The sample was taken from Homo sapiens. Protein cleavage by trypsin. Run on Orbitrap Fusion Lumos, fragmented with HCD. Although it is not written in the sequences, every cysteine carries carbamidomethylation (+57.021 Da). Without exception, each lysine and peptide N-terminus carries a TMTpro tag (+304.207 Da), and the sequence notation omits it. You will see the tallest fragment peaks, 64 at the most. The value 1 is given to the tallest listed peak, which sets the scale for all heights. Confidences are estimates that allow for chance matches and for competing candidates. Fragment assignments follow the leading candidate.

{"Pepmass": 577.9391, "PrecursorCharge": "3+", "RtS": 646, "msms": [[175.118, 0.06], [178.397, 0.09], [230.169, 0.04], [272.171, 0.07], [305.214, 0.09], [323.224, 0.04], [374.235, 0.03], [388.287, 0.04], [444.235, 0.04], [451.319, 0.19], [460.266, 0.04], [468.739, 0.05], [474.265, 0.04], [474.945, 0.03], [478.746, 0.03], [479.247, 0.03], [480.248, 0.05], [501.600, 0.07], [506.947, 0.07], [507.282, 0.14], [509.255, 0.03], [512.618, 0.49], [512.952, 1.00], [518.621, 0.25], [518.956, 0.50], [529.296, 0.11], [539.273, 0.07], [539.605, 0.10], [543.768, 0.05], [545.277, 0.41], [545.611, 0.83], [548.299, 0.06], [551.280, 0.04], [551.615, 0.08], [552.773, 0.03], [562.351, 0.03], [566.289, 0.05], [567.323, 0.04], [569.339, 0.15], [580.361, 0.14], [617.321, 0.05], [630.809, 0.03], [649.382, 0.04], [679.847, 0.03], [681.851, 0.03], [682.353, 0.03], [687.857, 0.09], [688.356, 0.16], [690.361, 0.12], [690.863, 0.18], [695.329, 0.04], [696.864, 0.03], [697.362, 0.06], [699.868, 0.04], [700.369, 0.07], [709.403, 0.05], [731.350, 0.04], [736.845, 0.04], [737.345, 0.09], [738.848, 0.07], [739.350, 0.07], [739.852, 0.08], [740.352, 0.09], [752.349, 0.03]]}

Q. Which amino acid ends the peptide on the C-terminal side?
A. Lysine, K.

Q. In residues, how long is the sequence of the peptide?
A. Number of residues: 8.

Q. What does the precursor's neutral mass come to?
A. 1730.795 Da, found by subtracting 1.00728 from the m/z and multiplying the difference by 3.

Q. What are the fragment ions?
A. 451.319 = y1, 580.361 = y2, 509.255 = y5^2, 548.299 = b2, 562.351 = y2-H2O, 649.382 = y3-H3PO4, 460.266 = y5-H3PO4^2, 543.768 = y6-H3PO4^2, 617.321 = b3-H3PO4, 731.350 = b4-H3PO4, 444.235 = b5-H3PO4^2, 545.277 = p-H3PO4^3, 305.214 = whole tag

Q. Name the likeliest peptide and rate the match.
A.
1) QDS[Phospho]NRS[Phospho]EK | 99%

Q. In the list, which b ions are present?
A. b2.

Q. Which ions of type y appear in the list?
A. y1, y2 and y5.

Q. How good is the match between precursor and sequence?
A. Calc. m/z 577.9368, error +3.9 ppm.